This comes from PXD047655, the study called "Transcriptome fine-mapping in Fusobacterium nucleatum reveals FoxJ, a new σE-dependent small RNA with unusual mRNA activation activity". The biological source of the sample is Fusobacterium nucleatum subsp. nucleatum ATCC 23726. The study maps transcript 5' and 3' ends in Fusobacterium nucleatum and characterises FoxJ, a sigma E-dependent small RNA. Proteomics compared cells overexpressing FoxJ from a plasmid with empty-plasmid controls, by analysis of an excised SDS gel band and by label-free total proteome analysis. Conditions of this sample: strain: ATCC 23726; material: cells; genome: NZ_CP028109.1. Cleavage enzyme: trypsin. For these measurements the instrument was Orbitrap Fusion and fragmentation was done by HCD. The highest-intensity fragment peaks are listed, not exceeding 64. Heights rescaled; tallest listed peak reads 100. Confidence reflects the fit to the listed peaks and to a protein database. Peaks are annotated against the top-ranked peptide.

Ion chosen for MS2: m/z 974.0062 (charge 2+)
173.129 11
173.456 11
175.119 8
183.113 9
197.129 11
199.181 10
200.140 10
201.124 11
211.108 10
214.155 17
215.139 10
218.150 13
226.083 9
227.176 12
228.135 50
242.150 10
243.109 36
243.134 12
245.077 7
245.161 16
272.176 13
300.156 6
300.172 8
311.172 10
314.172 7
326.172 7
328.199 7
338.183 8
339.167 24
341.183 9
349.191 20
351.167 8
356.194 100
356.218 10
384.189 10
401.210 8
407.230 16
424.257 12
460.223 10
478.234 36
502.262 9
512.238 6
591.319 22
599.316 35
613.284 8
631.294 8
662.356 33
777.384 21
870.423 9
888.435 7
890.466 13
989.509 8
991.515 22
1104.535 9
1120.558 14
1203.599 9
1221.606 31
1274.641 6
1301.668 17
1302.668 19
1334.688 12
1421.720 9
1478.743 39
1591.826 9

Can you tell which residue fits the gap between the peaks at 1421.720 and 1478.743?
Gap of 57.023 observed, consistent with residue mass 57.021 for glycine (G).

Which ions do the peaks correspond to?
{"b3": 356.194, "b2": 228.135, "y14": 1478.743, "y4": 478.234, "int(NQ)": 243.109, "y6": 662.356, "y11": 1221.606, "b3-NH3": 339.167, "y5": 591.319, "y9": 991.515, "y7": 777.384, "y3": 349.191, "int(QI-CO)": 214.155, "y10": 1120.558, "y2": 218.150, "y8": 890.466, "int(IE)": 243.134, "y12": 1334.688, "int(LT-H2O)": 197.129, "y2-NH3": 201.124, "b2-NH3": 211.108, "int(LT)": 215.139, "y4-H2O": 460.223, "a2": 200.140, "int(QI)": 242.150, "y11-H2O": 1203.599, "y13": 1421.720, "y15": 1591.826, "b3-H2O": 338.183, "a3": 328.199, "int(AIE)": 314.172, "int(LDA)": 300.156}

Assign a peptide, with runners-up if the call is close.
1. LNQIGSLTETLDAIEMAK: 99%

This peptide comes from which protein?
Enolase (eno, Q8RI55), residues 344 to 361.

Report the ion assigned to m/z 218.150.
m/z 218.150 represents y2, namely the last 2 residues (AK), charge 1+.

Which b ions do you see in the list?
b2 and b3.

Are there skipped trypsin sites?
It has none.